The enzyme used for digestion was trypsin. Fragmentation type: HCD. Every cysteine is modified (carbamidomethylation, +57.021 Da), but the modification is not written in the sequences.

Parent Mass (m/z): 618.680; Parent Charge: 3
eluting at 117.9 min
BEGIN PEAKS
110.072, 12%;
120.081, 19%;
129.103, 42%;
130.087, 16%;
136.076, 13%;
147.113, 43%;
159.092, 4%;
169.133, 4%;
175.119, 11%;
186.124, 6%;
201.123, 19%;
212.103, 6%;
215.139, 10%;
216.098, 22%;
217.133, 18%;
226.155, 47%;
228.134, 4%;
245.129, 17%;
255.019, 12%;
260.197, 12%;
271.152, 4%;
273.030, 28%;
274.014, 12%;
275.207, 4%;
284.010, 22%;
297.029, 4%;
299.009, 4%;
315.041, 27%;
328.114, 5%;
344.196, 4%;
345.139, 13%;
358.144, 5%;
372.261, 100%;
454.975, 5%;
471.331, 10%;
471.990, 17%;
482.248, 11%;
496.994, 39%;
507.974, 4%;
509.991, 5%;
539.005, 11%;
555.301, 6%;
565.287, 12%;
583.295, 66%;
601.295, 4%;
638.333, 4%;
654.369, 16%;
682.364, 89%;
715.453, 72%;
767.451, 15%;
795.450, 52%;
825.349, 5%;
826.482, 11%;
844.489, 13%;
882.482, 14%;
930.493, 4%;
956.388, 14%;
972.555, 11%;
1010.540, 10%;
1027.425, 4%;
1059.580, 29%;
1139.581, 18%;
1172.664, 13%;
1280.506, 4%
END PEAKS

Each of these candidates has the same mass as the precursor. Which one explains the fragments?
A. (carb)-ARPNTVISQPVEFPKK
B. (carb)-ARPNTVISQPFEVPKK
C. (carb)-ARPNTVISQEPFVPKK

Answer: C, (carb)-ARPNTVISQEPFVPKK.

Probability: 99%
Peak annotations:
120.081  Imm-F
129.103  y1-H2O
130.087  y1-NH3
147.113  y1
201.123  int. TV
212.103  int. PN
216.098  int. NT
217.133  int. PF-CO
226.155  int. PK
245.129  int. PF
271.152  b2
275.207  y2
344.196  int. PFV
345.139  int. SQE
372.261  y3
471.331  y4
482.248  b4
555.301  a5
565.287  b5-H2O
583.295  b5
654.369  a6
682.364  b6
715.453  y6
767.451  a7
795.450  b7
826.482  y7-H2O
844.489  y7
882.482  b8
972.555  y8
1010.540  b9
1059.580  y9
1139.581  b10
1172.664  y10